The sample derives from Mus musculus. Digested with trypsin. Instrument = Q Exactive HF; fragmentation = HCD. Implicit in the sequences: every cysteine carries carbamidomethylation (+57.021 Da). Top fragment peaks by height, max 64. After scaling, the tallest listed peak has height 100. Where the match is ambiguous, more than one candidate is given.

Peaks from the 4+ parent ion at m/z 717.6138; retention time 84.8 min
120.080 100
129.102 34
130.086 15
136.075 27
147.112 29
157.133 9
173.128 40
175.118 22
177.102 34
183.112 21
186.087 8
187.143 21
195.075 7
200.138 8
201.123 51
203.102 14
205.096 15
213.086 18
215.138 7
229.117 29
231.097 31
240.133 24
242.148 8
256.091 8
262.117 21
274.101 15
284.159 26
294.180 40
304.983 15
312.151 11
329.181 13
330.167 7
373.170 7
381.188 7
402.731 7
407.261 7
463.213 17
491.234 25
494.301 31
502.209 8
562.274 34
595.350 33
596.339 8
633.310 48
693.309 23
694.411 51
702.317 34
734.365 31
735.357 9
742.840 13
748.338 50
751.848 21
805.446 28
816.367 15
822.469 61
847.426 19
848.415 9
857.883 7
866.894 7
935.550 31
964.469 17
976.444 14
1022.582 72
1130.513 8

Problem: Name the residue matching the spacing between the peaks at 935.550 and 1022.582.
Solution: Gap: 87.032 | Match: serine (S) | Residue mass: 87.032

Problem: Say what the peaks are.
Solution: y(1) 147.112, y(2) 294.180, y(3) 407.261, y(4) 494.301, y(5) 595.350, y(6) 694.411, y(7) 822.469, y(8) 935.550, y(9) 1022.582, b(4) 502.209, b(10) 1130.513, b(13)++ 702.317, b(14)++ 751.848, b(15)++ 816.367, b(16)++ 866.894, y(1)-H2O 129.102, y(1)-NH3 130.086, y(7)-NH3 805.446, y(7)-H2O++ 402.731, b(2)-H2O 240.133, b(13)-H2O++ 693.309, b(14)-H2O++ 742.840, b(16)-H2O++ 857.883, internal LS-CO 173.128, internal LS-H2O 183.112, internal GQ 186.087, internal TL-CO 187.143, internal LS 201.123, internal ET-CO 203.102, internal ET-H2O 213.086, internal TL 215.138, internal EV 229.117, internal ET 231.097, internal IQ 242.148, internal GSE-H2O 256.091, internal GSE 274.101, internal SIQ 329.181, internal KED 373.170, immonium F 120.080

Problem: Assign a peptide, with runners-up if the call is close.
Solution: EKEDKGQESVGSEVETLSIQVTSLFK
Posterior probability: 0.99

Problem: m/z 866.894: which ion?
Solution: m/z: 866.894 | Ion: b(16)++ | Description: the first 16 residues (EKEDKGQESVGSEVET), charge 2+

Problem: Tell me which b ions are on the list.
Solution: b4, b10, b13, b14, b15 and b16.